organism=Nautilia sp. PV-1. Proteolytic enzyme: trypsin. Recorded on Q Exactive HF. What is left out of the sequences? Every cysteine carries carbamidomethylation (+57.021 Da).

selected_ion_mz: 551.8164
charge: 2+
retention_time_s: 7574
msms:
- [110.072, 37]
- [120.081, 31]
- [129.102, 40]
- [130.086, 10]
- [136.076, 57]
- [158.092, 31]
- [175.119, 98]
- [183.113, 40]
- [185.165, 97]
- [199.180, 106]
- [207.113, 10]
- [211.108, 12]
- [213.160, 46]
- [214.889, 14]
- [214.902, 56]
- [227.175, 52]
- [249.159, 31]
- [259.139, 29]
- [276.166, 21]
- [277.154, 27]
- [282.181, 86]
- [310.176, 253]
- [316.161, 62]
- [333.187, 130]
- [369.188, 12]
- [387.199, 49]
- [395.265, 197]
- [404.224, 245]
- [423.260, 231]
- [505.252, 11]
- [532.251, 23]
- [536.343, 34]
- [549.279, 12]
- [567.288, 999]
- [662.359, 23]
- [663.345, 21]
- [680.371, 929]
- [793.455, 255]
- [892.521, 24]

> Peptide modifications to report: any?
Yes. Present: cyclisation to pyroglutamate on the N-terminus.

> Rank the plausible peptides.
[Gln->pyro-Glu]-QVVIIYAGTR
Probability: 99%
Next best: none

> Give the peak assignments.
175.12 y1, 276.17 y2, 333.19 y3, 404.22 y4, 567.29 y5, 680.37 y6, 793.46 y7, 892.52 y8, 211.11 b2, 310.18 b3, 423.26 b4, 536.34 b5, 158.09 y1-NH3, 259.14 y2-NH3, 316.16 y3-NH3, 387.20 y4-NH3, 549.28 y5-H2O, 662.36 y6-H2O, 663.35 y6-NH3, 183.11 a2, 282.18 a3, 395.27 a4, 185.17 internal VI-CO, 199.18 internal II-CO, 213.16 internal VI, 227.18 internal II, 249.16 internal IY-CO, 277.15 internal IY, 136.08 Y immonium